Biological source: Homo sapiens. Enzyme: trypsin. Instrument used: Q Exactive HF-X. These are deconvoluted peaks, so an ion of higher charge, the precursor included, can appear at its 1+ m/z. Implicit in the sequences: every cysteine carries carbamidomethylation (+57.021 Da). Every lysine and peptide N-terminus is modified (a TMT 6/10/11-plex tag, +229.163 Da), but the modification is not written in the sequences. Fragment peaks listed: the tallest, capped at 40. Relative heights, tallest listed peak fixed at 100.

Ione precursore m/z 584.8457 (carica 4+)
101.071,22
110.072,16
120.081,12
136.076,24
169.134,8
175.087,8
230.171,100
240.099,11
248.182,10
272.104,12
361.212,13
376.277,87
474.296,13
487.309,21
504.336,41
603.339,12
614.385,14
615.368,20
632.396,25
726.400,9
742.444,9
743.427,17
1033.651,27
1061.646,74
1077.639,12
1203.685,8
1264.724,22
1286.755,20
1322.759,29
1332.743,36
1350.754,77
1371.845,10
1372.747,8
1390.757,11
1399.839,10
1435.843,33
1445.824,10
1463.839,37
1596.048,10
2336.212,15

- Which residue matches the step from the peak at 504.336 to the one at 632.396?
  The separation is 128.060, consistent with glutamine (Q) at residue mass 128.059.

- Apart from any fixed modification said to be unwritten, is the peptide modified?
  Yes. The peptide carries the following: oxidation on W6.

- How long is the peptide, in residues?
  Length: 13 residues.

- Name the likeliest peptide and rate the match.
  MLETKW(ox)SLLQQQK, 99%

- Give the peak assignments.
  101.071 (Imm-Q) | 230.171 (intact tag) | 361.212 (b1) | 376.277 (y1) | 474.296 (b2) | 487.309 (y2-NH3) | 504.336 (y2) | 603.339 (b3) | 614.385 (y3-H2O) | 615.368 (y3-NH3) | 632.396 (y3) | 742.444 (y4-H2O) | 743.427 (y4-NH3) | 1033.651 (a5) | 1061.646 (b5) | 1322.759 (a7) | 1332.743 (b7-H2O) | 1350.754 (b7) | 1435.843 (a8) | 1445.824 (b8-H2O) | 1463.839 (b8)

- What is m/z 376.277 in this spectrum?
  The signal at m/z 376.277 corresponds to y1, namely the last residue (K), charge 1+.